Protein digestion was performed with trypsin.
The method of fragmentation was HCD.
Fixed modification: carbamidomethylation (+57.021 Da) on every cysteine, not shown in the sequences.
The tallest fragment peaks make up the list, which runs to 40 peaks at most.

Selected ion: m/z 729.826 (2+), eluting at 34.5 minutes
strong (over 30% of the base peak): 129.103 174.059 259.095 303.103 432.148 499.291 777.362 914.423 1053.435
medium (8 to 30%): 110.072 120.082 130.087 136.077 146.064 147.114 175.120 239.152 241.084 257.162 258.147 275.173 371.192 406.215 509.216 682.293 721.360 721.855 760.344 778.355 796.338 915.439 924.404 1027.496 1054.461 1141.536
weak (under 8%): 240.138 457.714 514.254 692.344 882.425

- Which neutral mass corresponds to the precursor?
  Take the m/z, subtract 1.00728, multiply what remains by 2, and you get 1457.637 Da.

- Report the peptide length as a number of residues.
  The peptide is 11 residues long.

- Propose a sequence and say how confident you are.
  [+42.0106]-MEELHNQEMQK
Assignment confidence: high, 99%
Other candidates: none

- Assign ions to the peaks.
  147.11 [y1 +K] | 275.17 [y2 +Q] | 406.22 [y3 +M] | 777.36 [y6 +NQE] | 914.42 [y7 +H] | 457.71 [y7 2+] | 1027.50 [y8 +L] | 514.25 [y8 2+] | 174.06 [b1 +[+42.0106]-M] | 303.10 [b2 +E] | 432.15 [b3 +E] | 682.29 [b5 +LH] | 796.34 [b6 +N] | 924.40 [b7 +Q] | 1053.44 [b8 +E] | 129.10 [y1-H2O] | 130.09 [y1-NH3] | 257.16 [y2-H2O] | 258.15 [y2-NH3] | 760.34 [y6-NH3] | 146.06 [a1] | 241.08 [int. EE-H2O] | 259.10 [int. EE] | 509.22 [int. HNQE] | 110.07 [immonium H]

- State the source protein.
  Splicing factor, proline- and glutamine-rich (SFPQ, P23246), residues 549 to 559.